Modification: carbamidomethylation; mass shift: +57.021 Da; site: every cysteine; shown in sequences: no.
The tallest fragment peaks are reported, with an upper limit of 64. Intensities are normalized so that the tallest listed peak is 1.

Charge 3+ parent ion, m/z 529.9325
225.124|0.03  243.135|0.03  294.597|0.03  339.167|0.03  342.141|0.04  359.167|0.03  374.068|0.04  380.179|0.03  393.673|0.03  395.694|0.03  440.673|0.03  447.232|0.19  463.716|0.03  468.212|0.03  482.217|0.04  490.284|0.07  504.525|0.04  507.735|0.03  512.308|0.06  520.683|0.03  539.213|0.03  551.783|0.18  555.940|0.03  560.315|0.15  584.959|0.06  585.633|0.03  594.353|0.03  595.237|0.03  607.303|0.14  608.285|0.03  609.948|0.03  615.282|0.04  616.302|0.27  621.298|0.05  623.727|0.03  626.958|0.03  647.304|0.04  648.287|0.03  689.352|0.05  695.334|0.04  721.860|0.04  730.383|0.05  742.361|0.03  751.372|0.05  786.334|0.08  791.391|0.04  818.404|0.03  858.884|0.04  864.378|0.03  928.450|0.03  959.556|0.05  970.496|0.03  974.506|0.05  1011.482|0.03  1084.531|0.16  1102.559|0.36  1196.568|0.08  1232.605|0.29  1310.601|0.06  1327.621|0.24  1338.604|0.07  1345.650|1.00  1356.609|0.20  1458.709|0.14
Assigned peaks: 447.232 = y4, 560.315 = y5 +L, 689.352 = y6 +E, 818.404 = y7 +E, 974.506 = y8 +R, 1102.559 = y9 +Q, 551.783 = y9^2+, 616.302 = y10^2+ +E, 1345.650 = y11 +N, 1458.709 = y12 +L, 243.135 = b2 +EL, 359.167 = y3-NH3, 1084.531 = y9-H2O, 607.303 = y10-H2O^2+, 1327.621 = y11-H2O, 225.124 = b2-H2O, 339.167 = b3-H2O, 468.212 = b4-H2O
Leading candidate: ELNEQREELANSR [0.99]
Modified residues: none
Molecular formula: C63H106N22O26
Calculated mass: 1586.7649 Da
Precursor mass error: +6.8 ppm
Matched intensity: 58%
Backbone bonds with an ion: 9 of 12
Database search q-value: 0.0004
Protein: Regulatory protein SWI6 (SWI6, P09959)
Precursor neutral mass: 1586.776 Da

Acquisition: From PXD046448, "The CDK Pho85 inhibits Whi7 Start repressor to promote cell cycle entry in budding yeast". Species sampled: Saccharomyces cerevisiae. Conditions of this sample: genotype: wild type. The proteins underwent trypsin digestion.